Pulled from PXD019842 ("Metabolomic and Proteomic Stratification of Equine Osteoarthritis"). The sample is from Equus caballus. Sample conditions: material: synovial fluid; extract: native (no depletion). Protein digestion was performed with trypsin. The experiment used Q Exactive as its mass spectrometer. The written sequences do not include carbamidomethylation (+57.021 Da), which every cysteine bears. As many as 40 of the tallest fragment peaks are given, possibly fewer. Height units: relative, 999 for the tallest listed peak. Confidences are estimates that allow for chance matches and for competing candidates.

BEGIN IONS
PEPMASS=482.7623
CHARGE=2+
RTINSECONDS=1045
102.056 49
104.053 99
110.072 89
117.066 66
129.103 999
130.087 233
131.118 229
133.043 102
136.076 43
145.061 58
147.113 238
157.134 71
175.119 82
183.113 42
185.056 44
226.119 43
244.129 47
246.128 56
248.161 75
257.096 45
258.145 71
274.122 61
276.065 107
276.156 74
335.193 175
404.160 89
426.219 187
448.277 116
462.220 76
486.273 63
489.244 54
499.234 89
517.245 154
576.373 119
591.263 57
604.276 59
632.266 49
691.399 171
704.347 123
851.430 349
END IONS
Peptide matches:
1. ICDKLSTK, 99%
Modifications: only the fixed ones; Monoisotopic mass: 963.5059 Da; Precursor mass error: +4.3 ppm; Share of listed intensity explained: 68%; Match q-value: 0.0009; Organism: Equus caballus; Measured neutral mass: 963.510 Da; Order taken from the database: none
Fragment annotation: y1-H2O (129.103), y1-NH3 (130.087), immonium C(cam) (133.043), y1 (147.113), int DK (244.129), a2 (246.128), y2 (248.161), b2 (274.122), int CD (276.065), y3 (335.193), int CDK (404.160), y7²⁺ (426.219), y4 (448.277), b4-H2O (499.234), b4 (517.245), y5 (576.373), y6 (691.399), y7 (851.430)